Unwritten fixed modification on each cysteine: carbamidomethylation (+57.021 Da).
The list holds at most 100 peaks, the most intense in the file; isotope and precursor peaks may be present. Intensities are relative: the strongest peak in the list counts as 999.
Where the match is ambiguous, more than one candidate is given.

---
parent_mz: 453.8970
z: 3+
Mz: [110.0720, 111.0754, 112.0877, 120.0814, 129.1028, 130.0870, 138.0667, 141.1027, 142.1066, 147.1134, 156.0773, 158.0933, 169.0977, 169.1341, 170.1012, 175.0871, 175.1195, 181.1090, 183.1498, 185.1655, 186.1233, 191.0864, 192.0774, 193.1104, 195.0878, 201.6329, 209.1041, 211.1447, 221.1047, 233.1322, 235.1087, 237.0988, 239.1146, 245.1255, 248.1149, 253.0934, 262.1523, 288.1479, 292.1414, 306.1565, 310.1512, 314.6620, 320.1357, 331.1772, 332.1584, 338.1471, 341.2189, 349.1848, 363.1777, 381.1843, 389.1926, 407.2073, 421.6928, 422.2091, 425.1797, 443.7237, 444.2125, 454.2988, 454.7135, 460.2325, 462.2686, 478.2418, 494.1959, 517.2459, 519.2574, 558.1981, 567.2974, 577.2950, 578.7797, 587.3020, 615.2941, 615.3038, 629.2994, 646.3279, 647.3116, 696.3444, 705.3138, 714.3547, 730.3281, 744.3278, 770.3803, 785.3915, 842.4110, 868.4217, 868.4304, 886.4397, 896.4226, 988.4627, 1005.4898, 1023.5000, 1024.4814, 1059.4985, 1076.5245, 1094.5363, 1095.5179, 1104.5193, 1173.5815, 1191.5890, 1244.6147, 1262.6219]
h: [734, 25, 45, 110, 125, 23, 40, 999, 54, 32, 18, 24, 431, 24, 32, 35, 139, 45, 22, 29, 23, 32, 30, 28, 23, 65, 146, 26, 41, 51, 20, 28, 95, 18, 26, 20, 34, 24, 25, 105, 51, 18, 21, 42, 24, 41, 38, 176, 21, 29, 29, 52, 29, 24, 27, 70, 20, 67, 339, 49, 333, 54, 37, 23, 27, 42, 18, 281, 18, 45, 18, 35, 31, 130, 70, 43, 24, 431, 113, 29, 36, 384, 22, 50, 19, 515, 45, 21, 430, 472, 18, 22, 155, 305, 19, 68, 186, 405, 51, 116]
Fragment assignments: 110.0720 = imm(H), 111.0754 = imm(H)+i, 112.0877 = imm(R-17), 141.1027 = a2, 142.1066 = a2+i, 158.0933 = y1-17, 169.0977 = b2, 170.1012 = b2+i, 175.1195 = y1, 181.1090 = internal AH-28, 209.1041 = internal AH, 221.1047 = internal HT-18, 239.1146 = internal HT, 245.1255 = y2-17, 253.0934 = internal HD, 262.1523 = y2, 288.1479 = b6^2, 292.1414 = internal AHT-18, 306.1565 = internal PAH, 310.1512 = internal AHT, 314.6620 = b7-18^2, 331.1772 = y3-18, 332.1584 = y3-17, 349.1848 = y3, 407.2073 = internal PAHT, 425.1797 = internal TAHD, 443.7237 = y8^2, 462.2686 = y4, 478.2418 = internal PAHTA, 577.2950 = y5, 615.3038 = internal PAHTAH, 646.3279 = b7, 696.3444 = y6-18, 714.3547 = y6, 785.3915 = y7, 868.4304 = y8-18, 886.4397 = y8, 1005.4898 = y9-18, 1023.5000 = y9, 1076.5245 = y10-18, 1094.5363 = y10, 1173.5815 = y11-18, 1191.5890 = y11, 1244.6147 = y12-18, 1262.6219 = y12
Leading candidate: PAPAHTAHDISSR - 99%
Modifications: none
Elemental formula: C57H90N20O19
Calculated monoisotopic mass: 1358.6691 Da
Precursor mass error: +0.0 ppm
Source protein: DUF6895 domain-containing protein (SRIMR7_36805, A0ABY3ZC97)
Protein positions: 3-15
Organism: Streptomyces rimosus
Peptide ends: one end was not made by the enzyme
Order taken from the database: none

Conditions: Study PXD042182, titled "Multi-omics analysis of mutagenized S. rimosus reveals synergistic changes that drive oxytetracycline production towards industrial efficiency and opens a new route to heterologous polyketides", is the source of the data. Material from Streptomyces rimosus subsp. rimosus was analysed. Conditions of this sample: material: cells. The digestion used trypsin. The instrument used was Q Exactive HF. Peaks come from MaxQuant's processed lists, in which most multiply charged fragments are given as 1+.